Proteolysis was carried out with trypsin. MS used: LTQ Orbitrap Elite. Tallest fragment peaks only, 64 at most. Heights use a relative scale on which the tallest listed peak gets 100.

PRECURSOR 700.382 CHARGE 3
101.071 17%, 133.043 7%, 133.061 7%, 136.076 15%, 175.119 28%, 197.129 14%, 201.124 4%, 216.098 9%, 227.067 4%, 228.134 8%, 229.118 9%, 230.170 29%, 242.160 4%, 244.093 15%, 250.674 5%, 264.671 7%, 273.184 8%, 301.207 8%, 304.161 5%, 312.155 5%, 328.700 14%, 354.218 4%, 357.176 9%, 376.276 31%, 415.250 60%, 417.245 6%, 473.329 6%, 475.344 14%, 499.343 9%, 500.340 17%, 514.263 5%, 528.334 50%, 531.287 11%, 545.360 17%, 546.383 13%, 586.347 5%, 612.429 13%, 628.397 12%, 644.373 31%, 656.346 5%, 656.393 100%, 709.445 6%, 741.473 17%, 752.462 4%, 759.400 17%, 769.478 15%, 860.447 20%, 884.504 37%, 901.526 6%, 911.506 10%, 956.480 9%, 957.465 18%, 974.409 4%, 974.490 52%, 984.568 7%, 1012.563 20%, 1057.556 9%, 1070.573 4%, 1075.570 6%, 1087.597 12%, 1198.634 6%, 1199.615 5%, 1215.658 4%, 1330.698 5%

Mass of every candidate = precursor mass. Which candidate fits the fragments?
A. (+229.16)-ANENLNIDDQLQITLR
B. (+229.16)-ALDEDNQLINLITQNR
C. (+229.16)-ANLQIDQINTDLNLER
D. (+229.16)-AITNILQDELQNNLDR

C; (+229.16)-ANLQIDQINTDLNLER.

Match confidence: 0.99
Assignments:
- b4, 656.393
- b2, 415.250
- y8, 974.490
- b3, 528.334
- b6, 884.504
- y5, 644.373
- cleaved tag, 230.170
- y1, 175.119
- b7, 1012.563
- y7, 860.447
- y8-NH3, 957.465
- a3, 500.340
- y6, 759.400
- imm. Q, 101.071
- b5, 769.478
- DQ internal, 244.093
- a4, 628.397
- y4, 531.287
- ID internal, 229.118
- QID internal, 357.176
- y8-H2O, 956.480
- NT internal, 216.098
- NL internal, 228.134
- b1, 301.207
- a7, 984.568
- y3, 417.245
- y2, 304.161
- y4-NH3, 514.263
- ID-CO internal, 201.124